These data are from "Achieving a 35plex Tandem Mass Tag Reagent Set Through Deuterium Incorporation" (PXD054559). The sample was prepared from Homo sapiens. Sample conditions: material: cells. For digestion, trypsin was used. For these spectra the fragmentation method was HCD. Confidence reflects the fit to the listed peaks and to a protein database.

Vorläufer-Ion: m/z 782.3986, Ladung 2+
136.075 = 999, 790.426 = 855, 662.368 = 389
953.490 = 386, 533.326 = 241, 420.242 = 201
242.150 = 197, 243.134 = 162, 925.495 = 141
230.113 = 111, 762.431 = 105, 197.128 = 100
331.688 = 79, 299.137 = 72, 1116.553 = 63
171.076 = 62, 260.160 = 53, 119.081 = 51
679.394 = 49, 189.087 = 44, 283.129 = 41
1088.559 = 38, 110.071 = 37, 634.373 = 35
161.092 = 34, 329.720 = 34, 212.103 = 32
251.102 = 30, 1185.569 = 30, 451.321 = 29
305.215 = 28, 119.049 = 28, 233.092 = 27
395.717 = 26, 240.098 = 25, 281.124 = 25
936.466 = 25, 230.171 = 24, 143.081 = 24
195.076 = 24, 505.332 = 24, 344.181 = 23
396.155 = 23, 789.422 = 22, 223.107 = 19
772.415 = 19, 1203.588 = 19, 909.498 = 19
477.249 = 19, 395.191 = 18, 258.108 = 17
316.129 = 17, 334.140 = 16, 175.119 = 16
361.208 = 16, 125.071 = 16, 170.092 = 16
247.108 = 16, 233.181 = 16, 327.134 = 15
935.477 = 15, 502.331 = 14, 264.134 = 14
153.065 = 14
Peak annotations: y2 +QI = 260.16, y3 +T = 361.21, b1 +(tmtpro)-D = 420.24, b2 +I = 533.33, b3 +E = 662.37, b4 +Q = 790.43, b5 +Y = 953.49, b6 +Y = 1116.55, b7 +S = 1203.59, y2-H2O = 242.15, y2-NH3 = 243.13, y3-NH3 = 344.18, b4-H2O = 772.42, b5-H2O = 935.48, b5-NH3 = 936.47, b7-H2O = 1185.57, a2 = 505.33, a3 = 634.37, a4 = 762.43, a5 = 925.50, a6 = 1088.56, int ST-CO = 161.09, int ST-H2O = 171.08, int ST = 189.09, int TQ-H2O = 212.10, int YS-CO = 223.11, int TQ = 230.11, int YS-H2O = 233.09, int EQ-H2O = 240.10, int YS = 251.10, int EQ = 258.11, int YY-CO = 299.14, int YY = 327.13, imm. Y = 136.08, cleaved tag = 305.22
Best match: (tmtpro)-DIEQYYSTQI [0.99]
Modifications: a TMTpro tag on the N-terminus; Monoisotopic mass: 1562.7789 Da; Mass error: +2.4 ppm; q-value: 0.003; Source protein: Eukaryotic initiation factor 4A-III (EIF4A3, P38919); Precursor neutral mass: 1562.783 Da; Order not fixed by the main ion series: Q9-I10